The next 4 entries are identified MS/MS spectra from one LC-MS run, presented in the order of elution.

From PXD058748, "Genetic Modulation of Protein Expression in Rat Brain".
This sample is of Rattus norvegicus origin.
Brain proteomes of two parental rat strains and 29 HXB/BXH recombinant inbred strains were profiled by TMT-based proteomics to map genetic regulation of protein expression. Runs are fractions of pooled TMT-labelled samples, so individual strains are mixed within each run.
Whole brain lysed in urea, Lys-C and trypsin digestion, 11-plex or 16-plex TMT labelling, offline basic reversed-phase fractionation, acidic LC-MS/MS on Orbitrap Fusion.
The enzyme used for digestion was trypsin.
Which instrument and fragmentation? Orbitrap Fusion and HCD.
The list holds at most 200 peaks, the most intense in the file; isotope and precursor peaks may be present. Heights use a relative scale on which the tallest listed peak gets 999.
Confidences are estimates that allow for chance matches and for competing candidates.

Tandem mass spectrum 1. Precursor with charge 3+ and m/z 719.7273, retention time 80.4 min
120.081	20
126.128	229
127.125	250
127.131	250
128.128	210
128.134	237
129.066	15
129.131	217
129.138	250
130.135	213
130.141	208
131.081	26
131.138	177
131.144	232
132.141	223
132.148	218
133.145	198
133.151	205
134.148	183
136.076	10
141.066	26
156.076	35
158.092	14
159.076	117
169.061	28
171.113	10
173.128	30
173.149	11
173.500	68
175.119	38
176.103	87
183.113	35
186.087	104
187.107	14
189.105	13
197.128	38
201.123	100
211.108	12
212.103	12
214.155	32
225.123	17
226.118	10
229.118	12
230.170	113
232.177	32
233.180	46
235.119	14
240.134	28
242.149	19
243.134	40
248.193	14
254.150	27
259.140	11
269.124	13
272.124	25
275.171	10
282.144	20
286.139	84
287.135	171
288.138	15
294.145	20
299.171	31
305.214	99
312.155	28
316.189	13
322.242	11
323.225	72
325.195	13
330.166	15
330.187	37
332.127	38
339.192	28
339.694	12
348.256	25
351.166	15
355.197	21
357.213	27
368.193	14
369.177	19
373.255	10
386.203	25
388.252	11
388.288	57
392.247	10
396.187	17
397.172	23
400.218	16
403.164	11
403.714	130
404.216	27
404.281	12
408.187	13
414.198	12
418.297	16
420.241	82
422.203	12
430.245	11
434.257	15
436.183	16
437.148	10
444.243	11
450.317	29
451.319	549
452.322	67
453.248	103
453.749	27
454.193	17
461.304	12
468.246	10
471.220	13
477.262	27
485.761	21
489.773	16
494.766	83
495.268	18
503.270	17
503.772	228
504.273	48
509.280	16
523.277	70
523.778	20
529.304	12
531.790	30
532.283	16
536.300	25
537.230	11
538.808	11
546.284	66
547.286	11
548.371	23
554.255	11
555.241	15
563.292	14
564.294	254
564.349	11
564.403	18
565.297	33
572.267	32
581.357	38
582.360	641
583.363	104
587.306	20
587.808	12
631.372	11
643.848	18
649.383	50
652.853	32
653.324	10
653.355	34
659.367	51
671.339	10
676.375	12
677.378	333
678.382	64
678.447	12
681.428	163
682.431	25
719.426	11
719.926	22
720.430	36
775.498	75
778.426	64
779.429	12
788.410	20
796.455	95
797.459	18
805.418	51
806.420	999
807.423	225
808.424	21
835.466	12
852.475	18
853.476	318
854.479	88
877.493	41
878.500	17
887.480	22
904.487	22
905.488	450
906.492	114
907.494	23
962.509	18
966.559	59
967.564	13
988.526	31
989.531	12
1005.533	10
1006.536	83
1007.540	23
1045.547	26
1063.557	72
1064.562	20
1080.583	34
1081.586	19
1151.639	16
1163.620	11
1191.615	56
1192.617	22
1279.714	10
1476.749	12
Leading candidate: (tmtpro)-DGSLEVTGQLGDVMK(tmtpro)
P(correct): 0.99
Runners-up: nothing close
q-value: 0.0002 | Protein: Lon protease homolog, mitochondrial (Lonp1, Q924S5)
Fragment assignments: {"451.32": "y1", "582.36": "y2", "681.43": "y3", "796.46": "y4", "853.48": "y5", "966.56": "y6", "1151.64": "y8", "676.38": "y10^2", "420.24": "b1", "477.26": "b2", "564.29": "b3", "677.38": "b4", "806.42": "b5", "905.49": "b6", "1006.54": "b7", "1063.56": "b8", "1191.62": "b9", "1476.75": "b12", "564.35": "y2-H2O", "835.47": "y5-H2O", "538.81": "y7-H2O^2", "546.28": "b3-H2O", "659.37": "b4-H2O", "788.41": "b5-H2O", "887.48": "b6-H2O", "988.53": "b7-H2O", "1045.55": "b8-H2O", "392.25": "a1", "536.30": "a3", "649.38": "a4", "778.43": "a5", "877.49": "a6", "1163.62": "a9", "131.08": "int TG-CO", "141.07": "int TG-H2O", "158.09": "int GQ-CO", "159.08": "int TG", "171.11": "int LG", "173.13": "int SL-CO", "183.11": "int SL-H2O", "186.09": "int GQ", "201.12": "int SL", "211.11": "int EV-H2O", "214.16": "int QL-CO", "225.12": "int LE-H2O", "229.12": "int EV", "242.15": "int QL", "243.13": "int LE", "269.12": "int TGQ-H2O", "272.12": "int GDV", "286.14": "int LGD", "287.14": "int TGQ", "299.17": "int GQL", "312.16": "int SLE-H2O", "330.17": "int SLE", "386.20": "int VTGQ", "400.22": "int TGQL", "403.16": "int GDVM", "414.20": "int QLGD", "305.21": "whole tag", "126.13": "reporter", "127.13": "reporter", "127.13": "reporter", "128.13": "reporter", "128.13": "reporter", "129.13": "reporter", "129.14": "reporter", "130.14": "reporter", "130.14": "reporter", "131.14": "reporter", "131.14": "reporter", "132.14": "reporter", "132.15": "reporter", "133.15": "reporter", "133.15": "reporter", "134.15": "reporter", "288.14": "int TGQ isotope", "452.32": "y1 isotope", "547.29": "b3-H2O isotope", "565.30": "b3 isotope", "583.36": "y2 isotope", "678.38": "b4 isotope", "682.43": "y3 isotope", "779.43": "a5 isotope", "797.46": "y4 isotope", "807.42": "b5 isotope", "808.42": "b5 2nd isotope", "854.48": "y5 isotope", "878.50": "a6 isotope", "906.49": "b6 isotope", "907.49": "b6 2nd isotope", "967.56": "y6 isotope", "989.53": "b7-H2O isotope", "1007.54": "b7 isotope", "1064.56": "b8 isotope", "1192.62": "b9 isotope"}

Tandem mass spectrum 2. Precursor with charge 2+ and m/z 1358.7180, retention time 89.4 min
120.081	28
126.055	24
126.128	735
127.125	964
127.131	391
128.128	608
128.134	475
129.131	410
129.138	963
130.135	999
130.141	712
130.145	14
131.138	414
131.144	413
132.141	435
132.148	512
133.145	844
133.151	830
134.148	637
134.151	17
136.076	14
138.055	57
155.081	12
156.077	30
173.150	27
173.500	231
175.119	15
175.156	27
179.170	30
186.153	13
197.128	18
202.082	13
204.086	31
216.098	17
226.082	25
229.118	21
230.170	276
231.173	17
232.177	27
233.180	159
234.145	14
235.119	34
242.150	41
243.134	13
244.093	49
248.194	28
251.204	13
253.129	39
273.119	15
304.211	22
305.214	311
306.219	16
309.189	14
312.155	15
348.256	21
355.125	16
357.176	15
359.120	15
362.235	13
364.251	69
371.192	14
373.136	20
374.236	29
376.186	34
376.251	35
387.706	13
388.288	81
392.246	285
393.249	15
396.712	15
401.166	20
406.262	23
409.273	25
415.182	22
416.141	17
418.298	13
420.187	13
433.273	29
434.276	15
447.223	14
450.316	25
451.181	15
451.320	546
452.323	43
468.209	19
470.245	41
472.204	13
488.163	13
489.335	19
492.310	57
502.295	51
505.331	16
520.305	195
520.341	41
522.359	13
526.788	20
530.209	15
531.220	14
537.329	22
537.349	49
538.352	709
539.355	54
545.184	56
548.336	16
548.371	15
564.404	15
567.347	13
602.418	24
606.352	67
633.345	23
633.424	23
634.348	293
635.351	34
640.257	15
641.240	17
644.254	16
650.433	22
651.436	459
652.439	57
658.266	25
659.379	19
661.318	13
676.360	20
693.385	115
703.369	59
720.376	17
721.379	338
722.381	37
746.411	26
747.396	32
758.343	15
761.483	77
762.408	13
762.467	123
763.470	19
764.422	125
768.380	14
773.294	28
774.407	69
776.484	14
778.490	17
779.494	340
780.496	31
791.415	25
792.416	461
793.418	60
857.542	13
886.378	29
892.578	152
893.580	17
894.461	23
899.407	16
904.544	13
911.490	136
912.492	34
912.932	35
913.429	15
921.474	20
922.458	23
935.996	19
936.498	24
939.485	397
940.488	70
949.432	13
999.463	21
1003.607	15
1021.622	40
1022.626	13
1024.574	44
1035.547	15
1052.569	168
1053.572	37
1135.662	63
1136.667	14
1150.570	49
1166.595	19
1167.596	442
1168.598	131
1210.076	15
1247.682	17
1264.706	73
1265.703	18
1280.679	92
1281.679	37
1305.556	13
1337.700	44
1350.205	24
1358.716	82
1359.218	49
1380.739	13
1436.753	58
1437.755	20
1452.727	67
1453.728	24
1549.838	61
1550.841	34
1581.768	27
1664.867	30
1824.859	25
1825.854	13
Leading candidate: (tmtpro)-SQNSAFLDLGDENEIQLSK(tmtpro)
P(correct): 0.99
Runners-up: nothing close
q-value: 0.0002
Fragment assignments: {"451.32": "y1", "538.35": "y2", "651.44": "y3", "779.49": "y4", "892.58": "y5", "1021.62": "y6", "1135.66": "y7", "1264.71": "y8", "1436.75": "y10", "1549.84": "y11", "1664.87": "y12", "392.25": "b1", "520.31": "b2", "634.35": "b3", "721.38": "b4", "792.42": "b5", "939.49": "b6", "1052.57": "b7", "1167.60": "b8", "1280.68": "b9", "1337.70": "b10", "1452.73": "b11", "1581.77": "b12", "1824.86": "b14", "520.34": "y2-H2O", "633.42": "y3-H2O", "761.48": "y4-H2O", "762.47": "y4-NH3", "1003.61": "y6-H2O", "1247.68": "y8-NH3", "502.30": "b2-H2O", "703.37": "b4-H2O", "774.41": "b5-H2O", "921.47": "b6-H2O", "922.46": "b6-NH3", "1035.55": "b7-NH3", "1150.57": "b8-NH3", "364.25": "a1", "492.31": "a2", "606.35": "a3", "693.39": "a4", "764.42": "a5", "911.49": "a6", "1024.57": "a7", "1350.21": "precursor-NH3^2", "1358.72": "precursor^2", "202.08": "int NS", "216.10": "int EN-CO", "226.08": "int EN-H2O", "229.12": "int LD", "242.15": "int IQ", "243.13": "int EI", "244.09": "int EN", "273.12": "int NSA", "355.13": "int ENE-H2O", "357.18": "int NEI", "359.12": "int DEN", "371.19": "int EIQ", "373.14": "int ENE", "376.19": "int FLD", "401.17": "int DLGD", "415.18": "int LGDE", "416.14": "int GDEN", "420.19": "int NSAF", "447.22": "int AFLD", "488.16": "int DENE", "120.08": "F immonium", "305.21": "whole tag", "126.13": "reporter", "127.13": "reporter", "127.13": "reporter", "128.13": "reporter", "128.13": "reporter", "129.13": "reporter", "129.14": "reporter", "130.14": "reporter", "130.14": "reporter", "130.15": "reporter", "131.14": "reporter", "131.14": "reporter", "132.14": "reporter", "132.15": "reporter", "133.15": "reporter", "133.15": "reporter", "134.15": "reporter", "134.15": "reporter", "306.22": "whole tag isotope", "393.25": "b1 isotope", "452.32": "y1 isotope", "539.36": "y2 isotope", "635.35": "b3 isotope", "652.44": "y3 isotope", "722.38": "b4 isotope", "763.47": "y4-NH3 isotope", "780.50": "y4 isotope", "793.42": "b5 isotope", "893.58": "y5 isotope", "912.49": "a6 isotope", "940.49": "b6 isotope", "1022.63": "y6 isotope", "1053.57": "b7 isotope", "1136.67": "y7 isotope", "1168.60": "b8 isotope", "1265.70": "y8 isotope", "1281.68": "b9 isotope", "1359.22": "precursor^2 isotope", "1437.76": "y10 isotope", "1453.73": "b11 isotope", "1550.84": "y11 isotope", "1825.85": "b14 isotope"}

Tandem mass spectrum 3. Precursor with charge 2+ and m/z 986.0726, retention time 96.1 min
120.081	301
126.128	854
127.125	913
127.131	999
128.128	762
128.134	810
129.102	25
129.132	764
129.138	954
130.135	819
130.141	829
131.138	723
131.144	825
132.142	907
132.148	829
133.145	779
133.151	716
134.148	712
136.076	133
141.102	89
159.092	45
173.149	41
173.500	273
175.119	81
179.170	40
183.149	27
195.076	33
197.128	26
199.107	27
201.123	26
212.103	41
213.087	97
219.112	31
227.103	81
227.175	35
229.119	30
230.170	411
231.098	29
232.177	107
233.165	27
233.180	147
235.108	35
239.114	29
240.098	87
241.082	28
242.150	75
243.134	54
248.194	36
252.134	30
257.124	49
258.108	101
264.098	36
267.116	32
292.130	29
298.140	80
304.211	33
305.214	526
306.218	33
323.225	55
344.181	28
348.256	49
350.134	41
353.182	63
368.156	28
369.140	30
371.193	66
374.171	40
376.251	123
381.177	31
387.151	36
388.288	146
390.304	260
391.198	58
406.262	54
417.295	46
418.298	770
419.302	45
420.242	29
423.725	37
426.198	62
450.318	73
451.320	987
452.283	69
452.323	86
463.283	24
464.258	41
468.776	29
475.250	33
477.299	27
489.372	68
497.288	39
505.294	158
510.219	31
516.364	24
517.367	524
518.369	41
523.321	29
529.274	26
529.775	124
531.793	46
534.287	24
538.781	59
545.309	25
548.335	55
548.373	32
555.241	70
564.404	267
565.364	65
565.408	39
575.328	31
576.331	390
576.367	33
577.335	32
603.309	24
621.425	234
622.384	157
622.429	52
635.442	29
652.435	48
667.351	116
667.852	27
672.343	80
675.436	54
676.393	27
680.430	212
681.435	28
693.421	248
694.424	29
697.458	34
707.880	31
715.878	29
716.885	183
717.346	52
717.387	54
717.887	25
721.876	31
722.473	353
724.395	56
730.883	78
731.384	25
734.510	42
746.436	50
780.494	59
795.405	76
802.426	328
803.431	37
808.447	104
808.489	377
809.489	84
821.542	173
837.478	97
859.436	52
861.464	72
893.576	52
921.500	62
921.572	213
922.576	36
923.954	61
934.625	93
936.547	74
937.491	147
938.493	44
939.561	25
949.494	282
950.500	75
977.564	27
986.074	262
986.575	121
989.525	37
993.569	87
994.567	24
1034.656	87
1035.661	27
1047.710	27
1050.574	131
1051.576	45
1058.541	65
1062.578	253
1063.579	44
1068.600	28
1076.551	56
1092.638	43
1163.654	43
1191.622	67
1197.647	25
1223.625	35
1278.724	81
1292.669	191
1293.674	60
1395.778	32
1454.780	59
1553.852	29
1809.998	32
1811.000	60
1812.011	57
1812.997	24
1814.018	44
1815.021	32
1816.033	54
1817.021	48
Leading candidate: (tmtpro)-LVYQIIEDAGNK(tmtpro)
P(correct): 0.99
Runners-up: nothing close
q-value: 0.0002
Fragment assignments: {"451.32": "y1", "565.36": "y2", "622.38": "y3", "693.42": "y4", "808.45": "y5", "937.49": "y6", "1050.57": "y7", "1163.65": "y8", "1454.78": "y10", "1553.85": "y11", "418.30": "b1", "517.37": "b2", "680.43": "b3", "808.49": "b4", "921.57": "b5", "1034.66": "b6", "1278.72": "b8", "548.34": "y2-NH3", "676.39": "y4-NH3", "390.30": "a1", "489.37": "a2", "652.44": "a3", "780.49": "a4", "893.58": "a5", "977.56": "precursor-NH3^2", "986.07": "precursor^2", "391.20": "int VYQ", "136.08": "Y immonium", "305.21": "whole tag", "126.13": "reporter", "127.13": "reporter", "127.13": "reporter", "128.13": "reporter", "128.13": "reporter", "129.13": "reporter", "129.14": "reporter", "130.14": "reporter", "130.14": "reporter", "131.14": "reporter", "131.14": "reporter", "132.14": "reporter", "132.15": "reporter", "133.15": "reporter", "133.15": "reporter", "134.15": "reporter", "306.22": "whole tag isotope", "419.30": "b1 isotope", "452.32": "y1 isotope", "518.37": "b2 isotope", "681.44": "b3 isotope", "694.42": "y4 isotope", "809.49": "b4 isotope", "922.58": "b5 isotope", "938.49": "y6 isotope", "986.58": "precursor^2 isotope", "1035.66": "b6 isotope", "1051.58": "y7 isotope"}

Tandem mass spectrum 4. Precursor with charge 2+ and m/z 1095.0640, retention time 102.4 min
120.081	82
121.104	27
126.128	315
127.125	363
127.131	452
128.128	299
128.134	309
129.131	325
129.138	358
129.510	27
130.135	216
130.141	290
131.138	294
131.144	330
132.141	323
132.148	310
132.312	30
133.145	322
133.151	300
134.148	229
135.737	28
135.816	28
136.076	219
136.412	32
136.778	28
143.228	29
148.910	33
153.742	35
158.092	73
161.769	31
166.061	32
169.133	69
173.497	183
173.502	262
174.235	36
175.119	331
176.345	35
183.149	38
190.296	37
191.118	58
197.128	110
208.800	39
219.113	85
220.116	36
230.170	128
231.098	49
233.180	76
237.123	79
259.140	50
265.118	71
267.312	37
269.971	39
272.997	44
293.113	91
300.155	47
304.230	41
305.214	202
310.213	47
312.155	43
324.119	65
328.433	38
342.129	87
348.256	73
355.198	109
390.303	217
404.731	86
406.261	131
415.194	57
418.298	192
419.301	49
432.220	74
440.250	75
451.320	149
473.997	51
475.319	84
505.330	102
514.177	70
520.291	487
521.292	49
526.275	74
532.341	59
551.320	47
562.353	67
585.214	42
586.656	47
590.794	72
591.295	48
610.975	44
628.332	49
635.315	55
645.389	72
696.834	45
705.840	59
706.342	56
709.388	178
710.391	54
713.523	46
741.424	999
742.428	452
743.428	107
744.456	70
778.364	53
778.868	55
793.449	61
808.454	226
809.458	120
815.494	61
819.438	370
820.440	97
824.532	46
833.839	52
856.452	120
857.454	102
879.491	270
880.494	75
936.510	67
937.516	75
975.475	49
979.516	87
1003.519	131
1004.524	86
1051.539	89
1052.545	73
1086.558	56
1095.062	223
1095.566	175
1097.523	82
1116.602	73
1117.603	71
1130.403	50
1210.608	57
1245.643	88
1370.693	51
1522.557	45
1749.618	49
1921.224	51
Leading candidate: (tmtpro)-IGGGGFGEIYDALDMLTR
P(correct): 0.99
Runners-up: nothing close
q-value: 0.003 | Protein: non-specific serine/threonine protein kinase (Ttbk2, A0A8I6AER0)
Fragment assignments: {"175.12": "y1", "520.29": "y4", "635.32": "y5", "819.44": "y7", "1097.52": "y9", "1210.61": "y10", "418.30": "b1", "475.32": "b2", "532.34": "b3", "793.45": "b6", "979.52": "b8", "1370.69": "b11", "158.09": "y1-NH3", "259.14": "y2-NH3", "390.30": "a1", "1086.56": "precursor-NH3^2", "1095.06": "precursor^2", "300.16": "int GEI", "120.08": "F immonium", "136.08": "Y immonium", "305.21": "whole tag", "126.13": "reporter", "127.13": "reporter", "127.13": "reporter", "128.13": "reporter", "128.13": "reporter", "129.13": "reporter", "129.14": "reporter", "130.14": "reporter", "130.14": "reporter", "131.14": "reporter", "131.14": "reporter", "132.14": "reporter", "132.15": "reporter", "133.15": "reporter", "133.15": "reporter", "134.15": "reporter", "419.30": "b1 isotope", "521.29": "y4 isotope", "820.44": "y7 isotope", "1095.57": "precursor^2 isotope"}